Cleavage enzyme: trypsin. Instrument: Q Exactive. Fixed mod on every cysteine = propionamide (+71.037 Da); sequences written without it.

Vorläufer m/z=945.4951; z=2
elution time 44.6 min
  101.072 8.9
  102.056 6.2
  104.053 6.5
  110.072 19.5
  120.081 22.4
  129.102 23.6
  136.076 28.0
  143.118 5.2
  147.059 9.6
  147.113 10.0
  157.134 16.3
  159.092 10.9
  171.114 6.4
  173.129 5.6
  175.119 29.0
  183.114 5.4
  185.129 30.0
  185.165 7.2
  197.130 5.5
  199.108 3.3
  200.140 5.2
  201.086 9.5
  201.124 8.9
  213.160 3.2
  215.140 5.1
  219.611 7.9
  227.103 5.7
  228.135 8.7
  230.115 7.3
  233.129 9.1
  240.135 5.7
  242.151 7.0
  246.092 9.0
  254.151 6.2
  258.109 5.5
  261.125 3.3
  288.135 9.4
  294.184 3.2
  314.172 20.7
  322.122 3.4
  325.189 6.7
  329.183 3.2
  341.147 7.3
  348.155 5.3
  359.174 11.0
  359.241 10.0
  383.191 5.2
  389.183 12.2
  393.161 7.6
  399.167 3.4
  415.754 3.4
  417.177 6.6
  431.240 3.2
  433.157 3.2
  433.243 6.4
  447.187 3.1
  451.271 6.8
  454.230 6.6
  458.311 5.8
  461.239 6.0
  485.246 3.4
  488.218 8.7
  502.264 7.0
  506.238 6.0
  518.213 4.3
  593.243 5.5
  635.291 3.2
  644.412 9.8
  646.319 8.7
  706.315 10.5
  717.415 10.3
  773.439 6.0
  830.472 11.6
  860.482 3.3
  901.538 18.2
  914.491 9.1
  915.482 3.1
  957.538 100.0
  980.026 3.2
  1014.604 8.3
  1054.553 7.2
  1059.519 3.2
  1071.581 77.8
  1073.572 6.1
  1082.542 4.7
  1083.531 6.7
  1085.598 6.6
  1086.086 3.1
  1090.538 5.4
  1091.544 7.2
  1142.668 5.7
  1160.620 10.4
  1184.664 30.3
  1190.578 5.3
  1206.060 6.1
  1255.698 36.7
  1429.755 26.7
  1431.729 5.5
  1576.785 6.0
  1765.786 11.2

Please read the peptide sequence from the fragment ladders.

The precursor appears at m/z 945.4951 with charge 2+; its neutral mass is 1888.976 Da.

y series, C-terminal residue first, counted from water plus a proton (19.018):
y1 175.119: +156.101 = R
y3 359.241: +184.122 = a gap that fits A + L/I (order open)
y4 458.311: +99.070 = V
y6 644.412: +186.101 = a gap that fits S + V (order open)
y7 773.439: +129.027 = E
y8 860.482: +87.043 = S
y9 957.538: +97.056 = P
y10 1071.581: +114.043 = N
y11 1184.664: +113.083 = L/I
y12 1255.698: +71.034 = A
y13 1429.755: +174.057 = C(+71.04)
From the final y ion to the full peptide (MH+): 460.23 = a gap that this step does not resolve

Reading from the N-terminal end, the b series starts at a proton (1.007):
b2 185.129: +184.122 = a gap that fits A + L/I (order open)
b3 314.172: +129.043 = E
b4 461.239: +147.067 = F
b5 635.291: +174.052 = C(+71.04)
b6 706.315: +71.024 = A

Reading, N- to C-terminus: (184.122 Da)EFCALNPSE(186.101 Da)V(184.122 Da)R (unresolved stretches are given as masses). L stands for leucine or isoleucine, which have the same mass.

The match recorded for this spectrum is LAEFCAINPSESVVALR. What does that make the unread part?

LA weighs 184.121, for the gap of 184.122.
SV weighs 186.100, for the gap of 186.101.
AL weighs 184.121, for the gap of 184.122.
Whole peptide: calculated 1888.972 Da, measured 1888.976.

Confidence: secure, 99%
Peak identities:
957.538 y9
1071.581 y10
1255.698 y12
1184.664 y11
185.129 b2
175.119 y1
1429.755 y13
120.081 immonium F
314.172 b3
157.134 a2
359.174 internal CAI
706.315 b6
359.241 y3
644.412 y6
201.086 internal AE
246.092 internal CA
228.135 internal IN
393.161 internal FCA
1054.553 y10-NH3
325.189 internal INP
171.114 internal VA
433.243 a4
102.056 immonium E
461.239 b4
773.439 y7
458.311 y4
348.155 internal AEF
200.140 internal IN-CO
143.118 internal VA-CO
322.122 internal FC
860.482 y8
635.291 b5